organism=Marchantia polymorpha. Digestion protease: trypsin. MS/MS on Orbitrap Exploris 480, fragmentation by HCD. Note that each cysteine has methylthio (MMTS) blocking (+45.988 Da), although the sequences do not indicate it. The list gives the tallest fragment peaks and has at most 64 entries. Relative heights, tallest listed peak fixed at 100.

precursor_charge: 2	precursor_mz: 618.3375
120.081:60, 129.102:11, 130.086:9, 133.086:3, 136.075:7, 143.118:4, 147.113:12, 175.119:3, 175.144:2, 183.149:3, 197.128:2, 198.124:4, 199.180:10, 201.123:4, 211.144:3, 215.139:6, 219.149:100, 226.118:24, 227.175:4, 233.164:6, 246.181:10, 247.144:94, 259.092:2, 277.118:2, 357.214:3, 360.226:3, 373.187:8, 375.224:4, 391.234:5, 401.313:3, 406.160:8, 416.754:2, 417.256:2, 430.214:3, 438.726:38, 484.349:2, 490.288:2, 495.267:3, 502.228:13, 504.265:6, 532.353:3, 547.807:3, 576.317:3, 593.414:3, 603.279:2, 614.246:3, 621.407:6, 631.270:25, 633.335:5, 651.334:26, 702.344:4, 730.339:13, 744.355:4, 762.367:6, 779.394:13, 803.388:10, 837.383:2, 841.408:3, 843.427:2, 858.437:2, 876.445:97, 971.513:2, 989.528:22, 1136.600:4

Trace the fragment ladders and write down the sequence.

Given a precursor m/z of 618.3375 and a charge of 2+, the neutral mass equals 1234.660 Da.

Starting from water plus a proton (19.018), the y series reads from the C-terminus:
y1 147.113: +128.095 = K
y2 246.181: +99.068 = V
y3 375.224: +129.043 = E
y4 504.265: +129.041 = E
y5 651.334: +147.069 = F
y6 779.394: +128.060 = Q
y7 876.445: +97.051 = P
y8 989.528: +113.083 = L/I
y9 1136.600: +147.072 = F
From the last y ion up to MH+: 99.07 = V

b ions, from the N-terminus, starting at a proton (1.007):
b2 247.144: +246.137 = a gap, perhaps F + V
b3 360.226: +113.082 = L/I

VFLPQFEEVK matches; calculated mass 1234.660 Da. Caveat: nothing in these steps tells L from I.

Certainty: 99%
Annotated peaks:
y1 147.113
y2 246.181
y3 375.224
y4 504.265
y5 651.334
y6 779.394
y7 876.445
y7^2 438.726
y8 989.528
y8^2 495.267
y9 1136.600
b2 247.144
b3 360.226
y1-H2O 129.102
y1-NH3 130.086
y3-H2O 357.214
y6-NH3 762.367
y7-H2O 858.437
y7-NH3^2 430.214
y8-H2O 971.513
a2 219.149
internal LP-CO 183.149
internal PQ-CO 198.124
internal LP 211.144
internal PQ 226.118
internal EE 259.092
internal FE 277.118
internal PQF 373.187
internal FEE 406.160
internal PQFE 502.228
internal PQFEE 631.270
internal PQFEEV 730.339
imm(F) 120.081